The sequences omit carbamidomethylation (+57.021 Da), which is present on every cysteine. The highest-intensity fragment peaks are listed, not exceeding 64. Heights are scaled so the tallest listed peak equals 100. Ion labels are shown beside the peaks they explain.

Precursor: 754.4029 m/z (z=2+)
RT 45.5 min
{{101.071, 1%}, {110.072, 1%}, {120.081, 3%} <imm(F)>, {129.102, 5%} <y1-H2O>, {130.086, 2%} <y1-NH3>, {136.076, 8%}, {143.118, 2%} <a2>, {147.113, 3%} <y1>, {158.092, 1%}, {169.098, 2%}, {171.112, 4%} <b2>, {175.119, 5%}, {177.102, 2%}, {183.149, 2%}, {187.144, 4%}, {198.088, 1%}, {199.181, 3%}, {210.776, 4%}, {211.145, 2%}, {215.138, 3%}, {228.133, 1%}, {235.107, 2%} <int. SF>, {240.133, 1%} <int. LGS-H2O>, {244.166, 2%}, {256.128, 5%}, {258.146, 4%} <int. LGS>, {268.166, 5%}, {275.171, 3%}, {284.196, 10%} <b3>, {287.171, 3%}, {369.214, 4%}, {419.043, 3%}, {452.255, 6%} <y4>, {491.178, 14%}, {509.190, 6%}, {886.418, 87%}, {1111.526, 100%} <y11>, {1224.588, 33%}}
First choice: VAILGSSVEAESFAK, probability 0.90
Elemental formula: C67H110N16O23 | Explained intensity: 41% | Protein: THO complex subunit 5 (CHLRE_17g705550v5, A0A2K3CPA3) | Organism: Chlamydomonas reinhardtii | Neutral mass: 1506.791 Da | Residues whose order the peaks leave open: V1-A2, G5-E11, S12-A14

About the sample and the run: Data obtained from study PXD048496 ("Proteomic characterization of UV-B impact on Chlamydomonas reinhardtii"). organism=Chlamydomonas reinhardtii. Sample conditions: material: cells, membrane-enriched pellet; treatment: UV-B; time: 16 h; medium: High Salt Medium. Proteolysis was carried out with trypsin. Acquisition instrument: Q Exactive HF.